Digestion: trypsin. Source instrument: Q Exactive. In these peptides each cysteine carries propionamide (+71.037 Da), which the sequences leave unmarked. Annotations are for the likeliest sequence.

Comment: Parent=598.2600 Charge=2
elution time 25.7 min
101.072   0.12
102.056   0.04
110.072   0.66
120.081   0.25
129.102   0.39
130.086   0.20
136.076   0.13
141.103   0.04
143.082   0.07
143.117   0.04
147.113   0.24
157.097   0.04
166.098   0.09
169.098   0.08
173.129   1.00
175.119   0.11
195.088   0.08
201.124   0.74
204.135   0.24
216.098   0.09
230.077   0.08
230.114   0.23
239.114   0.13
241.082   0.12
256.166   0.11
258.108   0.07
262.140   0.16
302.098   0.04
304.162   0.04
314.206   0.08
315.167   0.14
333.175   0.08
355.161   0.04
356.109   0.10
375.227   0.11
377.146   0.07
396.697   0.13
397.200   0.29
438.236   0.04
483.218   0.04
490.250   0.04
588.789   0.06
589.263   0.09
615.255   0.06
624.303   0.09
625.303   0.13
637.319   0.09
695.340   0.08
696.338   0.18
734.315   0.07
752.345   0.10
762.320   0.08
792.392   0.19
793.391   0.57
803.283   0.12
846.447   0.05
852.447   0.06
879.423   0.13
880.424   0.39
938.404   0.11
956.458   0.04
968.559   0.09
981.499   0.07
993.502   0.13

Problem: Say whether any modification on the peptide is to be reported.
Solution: The answer is no.

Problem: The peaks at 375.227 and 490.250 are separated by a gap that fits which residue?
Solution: For a gap of 115.023, the match is aspartate (D), with residue mass 115.027.

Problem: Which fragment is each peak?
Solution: 147.11 = y1 | 262.14 = y2 | 375.23 = y3 | 490.25 = y4 | 637.32 = y5 | 752.35 = y6 | 938.40 = y8 | 258.11 = b2 | 129.10 = y1-H2O | 130.09 = y1-NH3 | 241.08 = b2-NH3 | 356.11 = b3-NH3 | 803.28 = b7-H2O | 101.07 = a1 | 230.11 = a2 | 302.10 = int DAD | 102.06 = E immonium | 120.08 = F immonium

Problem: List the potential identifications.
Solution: QEDADFDIDK - 99%
Probable co-eluting peptide: SLISPAGEQYK, charge 2, m/z 596.82; its peaks: 201.12 = b2 | 314.21 = b3 | 438.24 = y3 | 624.30 = y5 | 695.34 = y6 | 792.39 = y7 | 879.42 = y8